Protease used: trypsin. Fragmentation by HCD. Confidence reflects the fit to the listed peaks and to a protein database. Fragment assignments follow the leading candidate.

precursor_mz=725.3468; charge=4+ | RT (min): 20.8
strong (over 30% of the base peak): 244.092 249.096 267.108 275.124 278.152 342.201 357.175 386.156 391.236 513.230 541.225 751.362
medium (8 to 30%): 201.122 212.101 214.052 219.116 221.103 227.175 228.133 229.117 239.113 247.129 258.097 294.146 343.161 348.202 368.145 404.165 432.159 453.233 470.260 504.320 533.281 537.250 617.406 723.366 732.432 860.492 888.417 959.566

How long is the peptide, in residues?
24 amino acid residues.

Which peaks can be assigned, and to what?
y2	278.15
y3	391.24
y4	504.32
y5	617.41
y6	732.43
y7	860.49
y8	959.57
b2	267.11
b3	404.17
b4	541.23
b6	751.36
b7	888.42
b9++	537.25
b2-H2O	249.10
b3-H2O	386.16
a2	239.11
a4	513.23
a6	723.37
internal DI-CO	201.12
internal IL	227.18
internal QV	228.13
internal DI	229.12
internal QD	244.09
internal HH-CO	247.13
internal HH	275.12
internal DIL	342.20
internal VQD	343.16
internal HPL	348.20
internal QDI	357.18
internal QDIL	470.26
internal PLHGQ	533.28

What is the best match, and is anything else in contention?
HEHHPLHGQVM(+15.99)DEQTM(+15.99)VQDILLMK
How sure: 99%

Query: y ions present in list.
y2, y3, y4, y5, y6, y7 and y8.

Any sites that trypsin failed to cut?
It has none.

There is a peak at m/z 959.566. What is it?
m/z 959.566 = y8; the last 8 residues (VQDILLMK), charge 1+.